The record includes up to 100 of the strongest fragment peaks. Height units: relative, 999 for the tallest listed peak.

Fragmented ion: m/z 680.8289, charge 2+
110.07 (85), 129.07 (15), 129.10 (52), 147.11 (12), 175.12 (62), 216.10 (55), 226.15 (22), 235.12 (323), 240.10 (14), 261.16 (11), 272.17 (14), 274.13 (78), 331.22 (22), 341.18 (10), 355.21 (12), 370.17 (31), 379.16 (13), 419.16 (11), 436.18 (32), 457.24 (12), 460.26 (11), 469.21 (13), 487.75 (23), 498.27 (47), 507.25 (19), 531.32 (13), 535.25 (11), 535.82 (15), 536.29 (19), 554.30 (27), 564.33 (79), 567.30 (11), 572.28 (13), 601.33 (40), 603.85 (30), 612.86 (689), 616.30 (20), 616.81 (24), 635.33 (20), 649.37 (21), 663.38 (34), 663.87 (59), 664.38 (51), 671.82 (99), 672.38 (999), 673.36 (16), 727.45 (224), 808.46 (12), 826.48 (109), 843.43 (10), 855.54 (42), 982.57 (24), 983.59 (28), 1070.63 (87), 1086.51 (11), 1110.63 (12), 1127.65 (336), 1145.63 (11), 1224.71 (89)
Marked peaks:
parent-H2O(2+)	671.82
y1	175.12
y10(2+) isotope	616.81
y8(2+)	487.75
y2	331.22
y10(2+)	616.30
b2-H2O	240.10
y4-NH3	572.28
y3	460.26
y9-NH3	1086.51
y7-NH3	843.43
Best hit: EQENSALEERR, fairly confident, 90%
Chemical formula: C53H89N19O23 | Calculated monoisotopic mass: 1359.6379 Da | Share of listed intensity explained: 7% | Bonds covered: 5 of 10 | Protein's organism: Akkermansia muciniphila | Measured neutral mass: 1359.643 Da | Residues whose order the peaks leave open: Q2-E3, N4-E8
Further peaks fit a co-eluting peptide: HPGSQKPVSGVIR, 2+, precursor 681.39. Ions: b2 235.12, y5 531.32, b6 635.33, y7 727.45, y8 855.54, y10 1070.63, y11 1127.65, y12 1224.71

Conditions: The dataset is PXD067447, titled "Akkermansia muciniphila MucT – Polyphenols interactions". Derived from Akkermansia muciniphila ATCC BAA-835. The study examines how the gut bacterium Akkermansia muciniphila MucT adapts at the proteome level to dietary proanthocyanidins, with attention to iron acquisition and xenosiderophore uptake. Cultures were grown in basal medium with cranberry PACs, grape skin PACs, urolithin A or a vehicle control, in triplicate, and harvested after 12 and 21 hours. Sample details: strain: MucT (ATCC BAA-835); material: cells; medium: basal medium; treatment: vehicle control; time: 21 h. Proteolytic enzyme: trypsin. MS instrument: Orbitrap Exploris 480 | fragmentation: HCD.